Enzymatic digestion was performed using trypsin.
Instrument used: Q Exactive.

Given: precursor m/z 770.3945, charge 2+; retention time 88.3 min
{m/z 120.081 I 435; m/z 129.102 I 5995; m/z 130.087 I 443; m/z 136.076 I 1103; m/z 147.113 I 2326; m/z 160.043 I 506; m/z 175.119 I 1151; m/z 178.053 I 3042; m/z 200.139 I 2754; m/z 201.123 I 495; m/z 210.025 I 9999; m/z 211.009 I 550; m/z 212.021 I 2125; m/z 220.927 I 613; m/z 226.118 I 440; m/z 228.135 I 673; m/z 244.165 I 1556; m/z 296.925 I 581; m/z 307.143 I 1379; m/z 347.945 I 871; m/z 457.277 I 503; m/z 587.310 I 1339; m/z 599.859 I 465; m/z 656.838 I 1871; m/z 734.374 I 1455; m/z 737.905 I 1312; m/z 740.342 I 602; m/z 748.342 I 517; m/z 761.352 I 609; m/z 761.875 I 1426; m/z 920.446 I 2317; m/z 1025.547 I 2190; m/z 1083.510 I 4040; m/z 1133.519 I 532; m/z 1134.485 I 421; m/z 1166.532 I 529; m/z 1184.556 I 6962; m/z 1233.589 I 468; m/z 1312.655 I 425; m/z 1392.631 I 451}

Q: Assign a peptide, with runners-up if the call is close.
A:
1. NLKTYGEFPESVR [high, 99%]

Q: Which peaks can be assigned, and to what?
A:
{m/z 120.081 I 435 imm(F); m/z 129.102 I 5995 ?; m/z 130.087 I 443 ?; m/z 136.076 I 1103 imm(Y); m/z 147.113 I 2326 ?; m/z 160.043 I 506 ?; m/z 175.119 I 1151 y(1); m/z 178.053 I 3042 ?; m/z 200.139 I 2754 a(2); m/z 201.123 I 495 ?; m/z 210.025 I 9999 ?; m/z 211.009 I 550 ?; m/z 212.021 I 2125 ?; m/z 220.927 I 613 ?; m/z 226.118 I 440 ?; m/z 228.135 I 673 b(2); m/z 244.165 I 1556 ?; m/z 296.925 I 581 ?; m/z 307.143 I 1379 ?; m/z 347.945 I 871 ?; m/z 457.277 I 503 b(4); m/z 587.310 I 1339 y(5); m/z 599.859 I 465 ?; m/z 656.838 I 1871 y(11)²⁺; m/z 734.374 I 1455 y(6); m/z 737.905 I 1312 ?; m/z 740.342 I 602 ?; m/z 748.342 I 517 ?; m/z 761.352 I 609 ?; m/z 761.875 I 1426 prec-NH3²⁺; m/z 920.446 I 2317 y(8); m/z 1025.547 I 2190 ?; m/z 1083.510 I 4040 y(9); m/z 1133.519 I 532 ?; m/z 1134.485 I 421 ?; m/z 1166.532 I 529 y(10)-H2O; m/z 1184.556 I 6962 y(10); m/z 1233.589 I 468 ?; m/z 1312.655 I 425 y(11); m/z 1392.631 I 451 ?}

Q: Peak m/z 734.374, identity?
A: The peak at m/z 734.374 is assigned to y(6), which represents the last 6 residues (FPESVR), charge 1+.

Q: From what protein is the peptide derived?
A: Eukaryotic translation initiation factor 4C (eIF1A, Q9NJB4), residues 102 to 114.

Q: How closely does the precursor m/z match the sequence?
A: Theoretical m/z 770.3937; mass error +1.0 ppm.